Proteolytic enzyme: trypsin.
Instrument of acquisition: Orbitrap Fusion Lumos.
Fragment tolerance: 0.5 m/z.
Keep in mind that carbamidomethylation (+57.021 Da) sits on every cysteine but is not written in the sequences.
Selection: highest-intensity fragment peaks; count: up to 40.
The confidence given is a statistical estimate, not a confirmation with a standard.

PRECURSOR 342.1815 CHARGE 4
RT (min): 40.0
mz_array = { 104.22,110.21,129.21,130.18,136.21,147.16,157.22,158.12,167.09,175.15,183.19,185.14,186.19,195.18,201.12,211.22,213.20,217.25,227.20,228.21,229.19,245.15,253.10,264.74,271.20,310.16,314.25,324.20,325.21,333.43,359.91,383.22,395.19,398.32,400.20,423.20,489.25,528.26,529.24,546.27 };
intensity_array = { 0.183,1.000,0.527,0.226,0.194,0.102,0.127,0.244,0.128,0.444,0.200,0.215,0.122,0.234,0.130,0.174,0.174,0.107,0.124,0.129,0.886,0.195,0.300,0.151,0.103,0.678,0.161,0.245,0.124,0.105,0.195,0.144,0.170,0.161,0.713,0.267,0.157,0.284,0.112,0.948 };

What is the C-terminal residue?
Arginine, symbol R.

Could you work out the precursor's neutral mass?
The value is 1364.697 Da, the product of (m/z − 1.00728) and 4.

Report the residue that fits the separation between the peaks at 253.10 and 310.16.
The gap amounts to 57.06; the matching residue is glycine (G) at residue mass 57.02.

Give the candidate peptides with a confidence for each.
DHGLMNAVKPQR
Confidence: high

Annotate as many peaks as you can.
110.21  imm. H
400.20  y3
310.16  b3
175.15  y1
253.10  b2
528.26  y4
423.20  b4
158.12  y1-NH3
395.19  a4
314.25  y5 2+
383.22  y3-NH3
529.24  y4 isotope

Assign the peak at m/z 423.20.
mz=423.20; ion=b4; description=the first 4 residues (DHGL), charge 1+

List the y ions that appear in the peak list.
y1, y3, y4 and y5.

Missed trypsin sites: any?
It has none.